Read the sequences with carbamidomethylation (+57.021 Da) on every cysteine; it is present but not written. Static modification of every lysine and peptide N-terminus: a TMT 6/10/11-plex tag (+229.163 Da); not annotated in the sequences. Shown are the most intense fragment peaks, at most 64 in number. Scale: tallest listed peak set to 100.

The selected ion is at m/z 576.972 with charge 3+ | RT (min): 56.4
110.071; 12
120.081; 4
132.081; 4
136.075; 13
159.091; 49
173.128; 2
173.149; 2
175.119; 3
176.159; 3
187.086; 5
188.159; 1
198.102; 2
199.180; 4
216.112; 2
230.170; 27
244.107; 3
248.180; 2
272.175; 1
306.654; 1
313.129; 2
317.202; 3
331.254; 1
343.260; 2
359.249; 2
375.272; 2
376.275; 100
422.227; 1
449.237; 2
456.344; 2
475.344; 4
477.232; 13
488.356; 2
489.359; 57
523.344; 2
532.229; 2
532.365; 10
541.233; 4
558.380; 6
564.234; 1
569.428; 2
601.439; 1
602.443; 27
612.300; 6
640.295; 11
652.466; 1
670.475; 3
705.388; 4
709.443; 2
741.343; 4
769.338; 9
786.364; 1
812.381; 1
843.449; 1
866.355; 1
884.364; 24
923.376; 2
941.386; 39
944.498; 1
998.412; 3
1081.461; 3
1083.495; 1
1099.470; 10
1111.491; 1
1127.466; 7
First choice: SCYEDGWLIK
Reliability: 99%
Molecular formula: C73[13C]8H123N15[15N]2O22S
Explained intensity: 79%
Cleavages seen: 9 of 9
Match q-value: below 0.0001
Source protein: Glycine cleavage system H protein, mitochondrial (Gcsh, Q91WK5)
Protein positions: 134-143
Taxon: Mus musculus
Residues whose order the peaks leave open: none
Fragment matches:
376.28,y1
489.36,y2
159.09,Imm-W
941.39,b6
230.17,tag ion
602.44,y3
884.36,b5
477.23,b2
136.08,Imm-Y
640.30,b3
1099.47,a7
769.34,b4
1127.47,b7
612.30,a3
741.34,a4
317.20,b1
244.11,internal GW
449.24,a2
216.11,internal GW-28
923.38,b6-18
359.25,y1-17
866.36,b5-18

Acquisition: The sample derives from Mus musculus. Recorded for this sample: strain: C57BL/6N; sex: male and female mixed in TMT set. The sample was digested using trypsin. Run on Orbitrap Exploris 240, fragmented with HCD.